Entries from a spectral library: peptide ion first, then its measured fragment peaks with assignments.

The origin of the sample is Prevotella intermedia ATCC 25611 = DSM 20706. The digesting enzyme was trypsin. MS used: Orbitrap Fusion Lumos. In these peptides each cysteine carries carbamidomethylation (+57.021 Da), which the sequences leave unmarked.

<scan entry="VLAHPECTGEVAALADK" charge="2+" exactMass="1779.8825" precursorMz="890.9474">
<mzs>1360.641 110.071 393.261 1094.493 421.256 333.177 262.140 147.113 181.108 547.751 826.398 129.102 674.246 446.262 517.299 588.334 1335.633 1264.599 213.160 209.103 873.473 1193.561 597.286 680.825 740.852 185.165 305.197 808.388 740.347 350.182 915.387 1263.589 687.405 1028.473 844.350 1449.725 749.354 773.312 632.801 164.118</mzs>
<intensities>100 83 73 47 46 42 41 40 37 32 28 26 26 26 25 24 23 23 22 20 20 18 17 17 15 15 14 14 14 14 14 13 13 12 12 12 12 12 12 11</intensities>
<assignment>"y(13)" "imm H" "a(4)" "b(10)" "b(4)" "y(3)" "y(2)" "y(1)" "internal-AH-CO" "b(10)²⁺" "" "y(1)-H2O" "internal-PECTGE" "y(4)" "y(5)" "y(6)" "b(13)" "b(12)" "b(2)" "internal-AH" "y(9)" "b(11)" "b(11)²⁺" "y(13)²⁺" "y(14)-H2O²⁺ 13C" "a(2)" "" "" "y(14)-H2O²⁺" "" "" "y(12)" "y(7)" "" "" "" "y(14)²⁺" "" "b(12)²⁺" ""</assignment>
</scan>
Chance of being right: 99%

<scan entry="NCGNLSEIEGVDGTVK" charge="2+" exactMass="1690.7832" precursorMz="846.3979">
<mzs>1133.568 275.081 404.250 649.367 132.076 675.367 804.408 519.277 446.145 917.494 332.102 1417.712 1046.534 559.231 1151.565 429.118 848.429 246.181 1360.691 347.228 147.113 542.202 224.067 247.086 386.240 1246.672 418.150 1117.553 1029.525 657.356 889.276 395.854 377.970 589.247 942.167 758.277 718.804 304.107 380.227 232.580</mzs>
<intensities>100 99 85 78 77 74 72 67 62 61 60 38 37 36 27 26 22 21 20 19 19 18 18 17 17 17 16 16 15 15 15 15 14 14 14 14 13 13 13 13</intensities>
<assignment>"y(11)" "b(2)" "y(4)" "" "" "y(7)" "y(8)" "y(5)" "b(4)" "y(9)" "b(3)" "y(14)" "y(10)" "b(5)" "" "b(4)-NH3" "" "y(2)" "y(13)" "y(3)" "y(1)" "b(5)-NH3" "" "a(2)" "y(4)-H2O" "" "a(4)" "" "" "y(7)-H2O" "" "" "" "" "" "b(7)-NH3" "" "a(3)" "" ""</assignment>
</scan>
Chance of being right: 99%

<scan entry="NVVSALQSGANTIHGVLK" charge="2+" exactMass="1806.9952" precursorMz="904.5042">
<mzs>214.118 186.123 1096.608 313.187 553.345 1495.818 1224.665 1337.748 453.245 1207.642 1009.576 416.286 354.177 1408.787 382.208 240.134 400.219 584.340 881.519 260.197 1594.883 837.418 666.429 407.240 1206.656 471.256 767.476 952.556 750.388 169.097 147.112 258.144 1236.630 1078.573 948.453 187.107 242.150 1478.798 294.155 965.478</mzs>
<intensities>100 76 60 43 42 38 31 30 30 30 28 18 17 14 14 13 12 11 10 10 10 10 10 10 10 9 9 8 8 7 7 7 7 7 7 6 6 6 5 5</intensities>
<assignment>"b(2)" "a(2)" "y(11)" "b(3)" "y(5)" "y(15)" "y(12)" "y(13)" "b(5)-H2O" "y(12)-NH3" "y(10)" "y(4)" "" "y(14)" "b(4)-H2O" "internal-VSA-H2O" "b(4)" "b(6)" "y(8)" "y(2)" "y(16)" "" "y(6)" "internal-IHGV" "y(12)-H2O" "b(5)" "y(7)" "y(9)" "" "internal-VS-H2O" "y(1)" "internal-VSA" "" "" "" "internal-VS" "internal-LQ" "y(15)-NH3" "internal-HGV" ""</assignment>
</scan>
Chance of being right: 99%

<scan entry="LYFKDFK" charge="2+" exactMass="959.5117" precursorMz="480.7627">
<mzs>136.075 86.096 129.102 249.160 294.181 684.371 147.112 361.198 847.434 120.080 391.197 409.208 84.080 130.086 276.170 277.155 537.303 554.261 667.346 127.086 110.071 557.365 424.221 677.325 175.119 419.192 155.081 283.144 171.113 201.123 422.266 666.361 242.113 231.112 244.129 226.118 804.437 538.266 259.107 604.319</mzs>
<intensities>100 85 70 62 62 60 35 34 32 31 26 25 25 22 20 20 19 17 14 12 12 10 10 10 9 9 9 8 8 7 7 7 7 7 6 6 6 6 6 5</intensities>
<assignment>"imm Y" "imm L/I" "y(1)-H2O" "a(2)" "y(2)" "y(5)" "y(1)" "" "y(6)" "imm F" "y(3)-H2O" "y(3)" "imm K-NH3" "y(1)-NH3" "y(2)-H2O" "b(2)" "y(4)" "internal-YFKD" "b(5)" "" "" "" "b(3)" "" "" "" "" "" "" "" "" "y(5)-H2O" "" "" "internal-KD" "" "" "internal-FKDF" "" ""</assignment>
</scan>
Chance of being right: 99%